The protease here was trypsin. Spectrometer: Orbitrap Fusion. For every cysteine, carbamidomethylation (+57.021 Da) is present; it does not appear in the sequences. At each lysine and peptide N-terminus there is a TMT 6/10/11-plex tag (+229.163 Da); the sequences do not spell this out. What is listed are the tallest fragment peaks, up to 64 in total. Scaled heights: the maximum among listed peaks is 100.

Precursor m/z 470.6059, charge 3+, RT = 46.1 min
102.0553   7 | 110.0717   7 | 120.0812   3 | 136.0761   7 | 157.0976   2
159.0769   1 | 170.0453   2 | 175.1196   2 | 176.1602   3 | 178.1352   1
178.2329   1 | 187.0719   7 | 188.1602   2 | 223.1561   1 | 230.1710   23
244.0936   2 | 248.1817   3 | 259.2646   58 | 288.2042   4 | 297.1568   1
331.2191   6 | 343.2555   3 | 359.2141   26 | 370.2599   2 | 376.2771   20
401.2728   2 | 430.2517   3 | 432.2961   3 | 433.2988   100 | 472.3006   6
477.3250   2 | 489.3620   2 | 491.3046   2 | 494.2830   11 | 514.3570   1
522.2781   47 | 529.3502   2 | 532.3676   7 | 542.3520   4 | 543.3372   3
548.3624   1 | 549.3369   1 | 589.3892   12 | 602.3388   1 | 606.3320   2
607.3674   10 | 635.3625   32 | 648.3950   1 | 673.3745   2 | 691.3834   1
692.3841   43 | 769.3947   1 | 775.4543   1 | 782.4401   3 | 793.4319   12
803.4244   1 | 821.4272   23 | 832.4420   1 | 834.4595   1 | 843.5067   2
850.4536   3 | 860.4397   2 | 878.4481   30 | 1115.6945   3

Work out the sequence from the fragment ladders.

Taking the precursor at m/z 470.6059 with its charge of 3+, we get a neutral mass of 1408.796 Da.

y series (read from the C-terminus; start 19.018, water plus a proton):
y1 376.2771: +357.2593 = K(+229.16)
y2 433.2988: +57.0217 = G
y3 532.3676: +99.0688 = V
y4 589.3892: +57.0216 = G
y? 775.4543: +186.0651 = a gap consistent with W, or A + D, or E + G
Last y -> MH+ (whole peptide): 634.35 = unidentified residues

The b ions, taken from the N-terminus, build up from a proton (1.007):
b1 359.2141: +358.2068 = E with the terminal +229.16
b2 522.2781: +163.0640 = Y
b3 635.3625: +113.0844 = L/I
b4 692.3841: +57.0216 = G
b5 821.4272: +129.0431 = E
b6 878.4481: +57.0209 = G
Delta (MH+ - H2O - last b): 513.34 = a gap consistent with K(+229.16) + R

The peptide in the match is EYLGEGVGK, at 1408.797 Da by calculation. These steps cannot tell L from I.

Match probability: 99%
Fragment matches: 102.0553 (imm. E), 136.0761 (imm. Y), 157.0976 (int GV), 159.0769 (int GE-CO), 187.0719 (int GE), 230.1710 (tag ion), 244.0936 (int GEG), 331.2191 (a1), 359.2141 (b1), 376.2771 (y1), 433.2988 (y2), 494.2830 (a2), 514.3570 (y3-H2O), 522.2781 (b2), 532.3676 (y3), 589.3892 (y4), 607.3674 (a3), 635.3625 (b3), 692.3841 (b4), 775.4543 (y6), 793.4319 (a5), 803.4244 (b5-H2O), 821.4272 (b5), 850.4536 (a6), 860.4397 (b6-H2O), 878.4481 (b6)